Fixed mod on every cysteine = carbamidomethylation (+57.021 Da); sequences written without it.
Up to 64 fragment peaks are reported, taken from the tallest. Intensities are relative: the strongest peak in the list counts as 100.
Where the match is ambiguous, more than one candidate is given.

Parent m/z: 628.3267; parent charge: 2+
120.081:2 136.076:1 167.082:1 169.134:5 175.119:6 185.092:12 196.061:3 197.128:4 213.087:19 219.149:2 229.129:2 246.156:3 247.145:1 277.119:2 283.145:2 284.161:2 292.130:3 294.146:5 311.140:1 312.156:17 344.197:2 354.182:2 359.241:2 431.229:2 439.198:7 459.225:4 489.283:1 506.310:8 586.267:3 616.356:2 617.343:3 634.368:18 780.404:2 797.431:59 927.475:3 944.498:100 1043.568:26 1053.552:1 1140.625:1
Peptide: DPVFYQFIAR
P(correct): 99%
Molecular formula: C61H86N14O15; Calculated monoisotopic mass: 1254.6397 Da; Precursor mass error: -0.7 ppm; Explained intensity: 97%
Peak annotations:
mz,ion
944.498,y7
797.431,y6
1043.568,y8
213.087,b2
634.368,y5
312.156,b3
185.092,a2
506.310,y4
439.198,int FYQ
175.119,y1
294.146,b3-H2O
169.134,int PV-CO
459.225,b4
197.128,int PV
292.130,int YQ
927.475,y7-NH3
617.343,y5-NH3
246.156,y2
586.267,int FYQF
359.241,y3
120.081,imm F
780.404,y6-NH3
219.149,int VF-CO
283.145,int FY-CO
229.129,y2-NH3
284.161,a3
431.229,a4
344.197,int PVF
489.283,y4-NH3
1140.625,y9
136.076,imm Y
247.145,int VF
311.140,int FY

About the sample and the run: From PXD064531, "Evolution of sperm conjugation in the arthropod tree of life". The sample: organism: Cuerna striata; material: spermatostyles (pooled from several males); extract: SDS-PAGE gel slice, in-gel tryptic digest; fraction: gel slice 3. Peptides were generated by digestion with trypsin. Spectra were acquired on Orbitrap Fusion Lumos.